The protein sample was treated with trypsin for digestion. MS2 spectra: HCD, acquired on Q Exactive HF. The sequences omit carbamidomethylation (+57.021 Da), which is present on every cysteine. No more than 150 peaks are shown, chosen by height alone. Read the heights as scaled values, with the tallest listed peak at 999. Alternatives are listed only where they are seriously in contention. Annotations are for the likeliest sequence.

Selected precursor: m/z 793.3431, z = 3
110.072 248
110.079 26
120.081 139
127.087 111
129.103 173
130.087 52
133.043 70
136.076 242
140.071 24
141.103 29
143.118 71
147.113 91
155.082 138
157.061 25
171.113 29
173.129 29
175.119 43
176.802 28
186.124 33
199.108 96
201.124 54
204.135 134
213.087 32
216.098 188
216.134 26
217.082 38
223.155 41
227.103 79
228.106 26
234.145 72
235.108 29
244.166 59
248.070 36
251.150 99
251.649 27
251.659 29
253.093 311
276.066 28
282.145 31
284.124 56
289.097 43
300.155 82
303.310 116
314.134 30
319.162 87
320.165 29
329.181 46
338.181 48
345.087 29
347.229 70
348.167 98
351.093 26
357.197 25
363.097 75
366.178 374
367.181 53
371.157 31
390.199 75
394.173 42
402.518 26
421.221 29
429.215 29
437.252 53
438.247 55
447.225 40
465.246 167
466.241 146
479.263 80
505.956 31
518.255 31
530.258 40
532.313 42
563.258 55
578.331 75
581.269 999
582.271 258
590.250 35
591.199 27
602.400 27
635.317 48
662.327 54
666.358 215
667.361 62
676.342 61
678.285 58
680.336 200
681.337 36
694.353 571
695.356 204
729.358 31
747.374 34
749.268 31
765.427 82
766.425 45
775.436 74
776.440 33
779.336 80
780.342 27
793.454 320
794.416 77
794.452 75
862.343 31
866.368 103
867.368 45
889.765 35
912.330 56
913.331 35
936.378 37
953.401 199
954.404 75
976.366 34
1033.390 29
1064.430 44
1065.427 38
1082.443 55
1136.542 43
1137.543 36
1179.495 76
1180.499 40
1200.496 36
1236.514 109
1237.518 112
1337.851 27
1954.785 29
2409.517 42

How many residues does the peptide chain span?
Length: 22 residues.

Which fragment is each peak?
imm. Y = 136.076, y9 = 953.401, y1-18 = 129.103, imm. F = 120.081, y2 = 204.135, y12 isotope = 1237.518, y12 = 1236.514, y8 = 866.368, y1 = 147.113, y3 = 319.162, y7 = 779.336, y11 = 1179.495, y9 isotope = 954.404, y4 = 390.199, imm. C(cam) = 133.043, y6 = 678.285, b8-18 = 912.330, y10 = 1082.443, y1-17 = 130.087, y8 isotope = 867.368, y10-18 = 1064.430, y11 isotope = 1180.499, y10-18 isotope = 1065.427, y9-17 = 936.378, y11^2 = 590.250, b8-18 isotope = 913.331, y2-18 = 186.124, y5 = 518.255, b2 = 235.108, y3 isotope = 320.165, y7 isotope = 780.342

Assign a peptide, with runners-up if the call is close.
FSCNNGYSLVGPESSTCQADGK
Match probability: 0.99

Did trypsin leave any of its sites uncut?
None present.

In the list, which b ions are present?
b2.

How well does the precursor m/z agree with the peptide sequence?
With a calculated m/z of 793.3390, the error comes to +5.2 ppm.

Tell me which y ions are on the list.
y1, y2, y3, y4, y5, y6, y7, y8, y9, y10, y11 and y12.